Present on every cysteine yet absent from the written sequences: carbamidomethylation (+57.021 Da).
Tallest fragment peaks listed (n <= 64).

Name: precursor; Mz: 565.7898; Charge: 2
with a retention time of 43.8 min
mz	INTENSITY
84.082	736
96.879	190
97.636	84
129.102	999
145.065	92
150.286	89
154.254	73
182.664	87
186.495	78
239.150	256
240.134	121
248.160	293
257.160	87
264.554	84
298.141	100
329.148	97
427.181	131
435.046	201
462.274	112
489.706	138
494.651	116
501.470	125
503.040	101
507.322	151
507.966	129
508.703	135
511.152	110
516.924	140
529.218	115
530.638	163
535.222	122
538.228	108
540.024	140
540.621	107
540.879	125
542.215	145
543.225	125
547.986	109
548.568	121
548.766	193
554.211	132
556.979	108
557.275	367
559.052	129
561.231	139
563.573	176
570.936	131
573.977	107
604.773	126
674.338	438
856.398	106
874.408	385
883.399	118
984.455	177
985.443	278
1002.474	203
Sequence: KQEAPAEETK, firm, 99%
Mods: none | Calculated monoisotopic mass: 1129.5615 Da | Matched intensity: 49% | Backbone bonds with an ion: 5 of 9 | Source protein: Dihydrolipoyllysine-residue acetyltransferase component of pyruvate dehydrogenase complex, mitochondrial (LAT1, P12695) | Protein positions: 147-156 | Taxon: Saccharomyces cerevisiae | Order not shown by the fragments: E3-A4, P5-E8
Peak labels:
K-NH3 immonium	84.082
y1-H2O	129.102
b2-H2O	239.150
b2-NH3	240.134
y2	248.160
b2	257.160
int EAP	298.141
int PAEE	427.181
p-NH3^2	557.275
y6	674.338
y8-H2O	856.398
y8	874.408
b8	883.399
b9	984.455
y9-NH3	985.443
y9	1002.474

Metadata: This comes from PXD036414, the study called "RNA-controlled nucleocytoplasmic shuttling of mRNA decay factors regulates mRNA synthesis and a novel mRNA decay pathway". Sampled organism(s): Saccharomyces cerevisiae. Recorded for this sample: treatment: anti-FLAG pull-down (bait Xrn1-FLAG); extract: SDS-PAGE in-gel tryptic digest. Cleavage enzyme: trypsin. Instrument: Q Exactive (fragmentation by HCD).